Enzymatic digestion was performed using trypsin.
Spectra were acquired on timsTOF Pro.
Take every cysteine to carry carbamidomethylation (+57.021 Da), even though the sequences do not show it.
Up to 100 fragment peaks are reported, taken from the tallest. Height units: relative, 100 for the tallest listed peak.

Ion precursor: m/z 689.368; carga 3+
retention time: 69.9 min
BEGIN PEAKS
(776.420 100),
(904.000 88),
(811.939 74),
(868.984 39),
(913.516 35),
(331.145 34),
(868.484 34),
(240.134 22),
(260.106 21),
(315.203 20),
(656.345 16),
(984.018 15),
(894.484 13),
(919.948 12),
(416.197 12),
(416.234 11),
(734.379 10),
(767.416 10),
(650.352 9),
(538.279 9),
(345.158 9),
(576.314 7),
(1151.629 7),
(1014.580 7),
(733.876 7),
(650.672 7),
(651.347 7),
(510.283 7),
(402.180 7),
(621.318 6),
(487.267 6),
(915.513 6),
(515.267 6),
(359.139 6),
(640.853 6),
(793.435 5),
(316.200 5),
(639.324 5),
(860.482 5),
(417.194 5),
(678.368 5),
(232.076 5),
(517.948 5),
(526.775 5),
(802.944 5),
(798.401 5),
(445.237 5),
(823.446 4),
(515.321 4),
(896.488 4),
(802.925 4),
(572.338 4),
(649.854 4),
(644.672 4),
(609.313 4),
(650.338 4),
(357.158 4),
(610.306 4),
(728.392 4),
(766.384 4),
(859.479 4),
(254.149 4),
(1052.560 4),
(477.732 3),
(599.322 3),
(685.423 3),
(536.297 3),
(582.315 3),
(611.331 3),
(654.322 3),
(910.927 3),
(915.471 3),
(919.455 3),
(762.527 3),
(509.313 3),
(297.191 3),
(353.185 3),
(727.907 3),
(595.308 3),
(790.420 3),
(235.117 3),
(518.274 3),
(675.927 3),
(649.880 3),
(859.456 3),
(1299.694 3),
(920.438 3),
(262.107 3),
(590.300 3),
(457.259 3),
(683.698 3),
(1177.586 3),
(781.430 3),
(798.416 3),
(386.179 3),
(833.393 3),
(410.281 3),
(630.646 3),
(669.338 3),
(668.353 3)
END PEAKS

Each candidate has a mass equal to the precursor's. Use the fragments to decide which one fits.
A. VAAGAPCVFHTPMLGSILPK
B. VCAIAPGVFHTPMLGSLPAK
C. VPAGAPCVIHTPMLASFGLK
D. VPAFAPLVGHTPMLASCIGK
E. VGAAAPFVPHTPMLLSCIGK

B, which is VCAIAPGVFHTPMLGSLPAK.

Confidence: 99%
Fragment ions:
mz,ion
232.076,CA internal
254.149,PGV internal
260.106,b2
297.191,y3-H2O
315.203,y3
331.145,b3
345.158,CAI internal
416.197,CAIA internal
457.259,y9++
487.267,a5
515.267,b5
515.321,y5
526.775,b10++
538.279,PGVFH internal
572.338,y6
576.314,y11++
599.322,PMLGSL internal
639.324,PGVFHT internal
640.853,y12-H2O++
649.854,y12++
656.345,y19+++
669.338,b7
683.698,prec-NH3+++
685.423,y7
727.907,y14++
767.416,y15-H2O++
776.420,y15++
802.944,y16-H2O++
811.939,y16++
859.479,y17-H2O++
868.484,y17++
868.984,y17++ M+1
896.488,y9-NH3
904.000,y18++
913.516,y9
915.471,b9
984.018,y19++
1014.580,y10
1151.629,y11